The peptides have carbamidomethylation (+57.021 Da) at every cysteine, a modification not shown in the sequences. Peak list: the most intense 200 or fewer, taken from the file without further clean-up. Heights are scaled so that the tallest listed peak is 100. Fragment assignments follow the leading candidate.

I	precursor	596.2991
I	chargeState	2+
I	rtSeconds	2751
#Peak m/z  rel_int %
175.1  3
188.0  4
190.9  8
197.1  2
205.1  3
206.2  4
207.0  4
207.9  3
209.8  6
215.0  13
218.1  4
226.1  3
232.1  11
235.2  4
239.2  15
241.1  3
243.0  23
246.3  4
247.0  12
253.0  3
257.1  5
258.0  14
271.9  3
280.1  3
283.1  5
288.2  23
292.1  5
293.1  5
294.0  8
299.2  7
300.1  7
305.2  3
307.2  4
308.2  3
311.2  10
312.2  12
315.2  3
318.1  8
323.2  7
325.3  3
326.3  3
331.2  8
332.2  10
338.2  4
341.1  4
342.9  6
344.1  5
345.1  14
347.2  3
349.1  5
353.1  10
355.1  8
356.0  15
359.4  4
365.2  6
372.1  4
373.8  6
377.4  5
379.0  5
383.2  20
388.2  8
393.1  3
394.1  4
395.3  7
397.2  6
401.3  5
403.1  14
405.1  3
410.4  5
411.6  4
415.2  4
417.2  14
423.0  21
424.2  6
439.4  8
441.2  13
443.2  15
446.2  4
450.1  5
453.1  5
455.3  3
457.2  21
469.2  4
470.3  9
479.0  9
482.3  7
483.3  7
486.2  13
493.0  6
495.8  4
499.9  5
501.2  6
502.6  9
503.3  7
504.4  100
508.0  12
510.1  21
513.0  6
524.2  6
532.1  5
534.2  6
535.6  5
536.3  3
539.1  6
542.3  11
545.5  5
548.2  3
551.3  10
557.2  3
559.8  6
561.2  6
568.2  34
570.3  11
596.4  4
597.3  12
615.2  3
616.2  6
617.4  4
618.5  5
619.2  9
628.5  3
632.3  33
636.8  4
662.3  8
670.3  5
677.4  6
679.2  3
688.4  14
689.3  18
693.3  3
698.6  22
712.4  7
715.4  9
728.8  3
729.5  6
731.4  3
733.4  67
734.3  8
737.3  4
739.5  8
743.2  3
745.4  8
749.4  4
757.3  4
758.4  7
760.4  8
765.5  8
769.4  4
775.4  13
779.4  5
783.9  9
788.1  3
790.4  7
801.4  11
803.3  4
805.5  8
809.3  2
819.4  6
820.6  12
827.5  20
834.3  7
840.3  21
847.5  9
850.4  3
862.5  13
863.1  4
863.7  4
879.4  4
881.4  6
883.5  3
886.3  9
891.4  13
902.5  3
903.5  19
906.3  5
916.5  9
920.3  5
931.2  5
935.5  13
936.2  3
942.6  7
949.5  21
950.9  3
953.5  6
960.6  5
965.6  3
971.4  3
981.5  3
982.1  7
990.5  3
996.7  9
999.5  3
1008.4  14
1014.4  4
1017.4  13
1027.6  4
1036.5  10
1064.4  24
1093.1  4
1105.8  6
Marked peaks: 175.1 y(1), 288.2 y(2), 417.2 y(3), 504.4 y(4), 632.3 y(5), 733.4 y(6), 862.5 y(7), 949.5 y(8), 243.0 b(2), 688.4 b(6), 775.4 b(7), 1017.4 b(9), 715.4 y(6)-H2O, 312.2 b(3)-H2O, 441.2 b(4)-H2O, 542.3 b(5)-H2O, 886.3 b(8)-H2O, 215.0 a(2), 734.3 y(6) isotope
Interpretation: EISETQSEIR
How sure: almost certain
Modified residues: none | Formula: C48H82N14O21 | Monoisotopic mass: 1190.5779 Da | Error: +4.8 ppm | Stretches of unproven order: E1-I2

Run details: The sample was obtained from Leishmania donovani. Recorded for this sample: strain: HU3; material: promastigote cells; time: mid-logarithmic growth phase; medium: RPMI with 10% fetal bovine serum and hemin. Peptides were produced with trypsin as the protease. Which instrument? LTQ Orbitrap Velos. The fragment scans are low resolution (about ±0.5 m/z).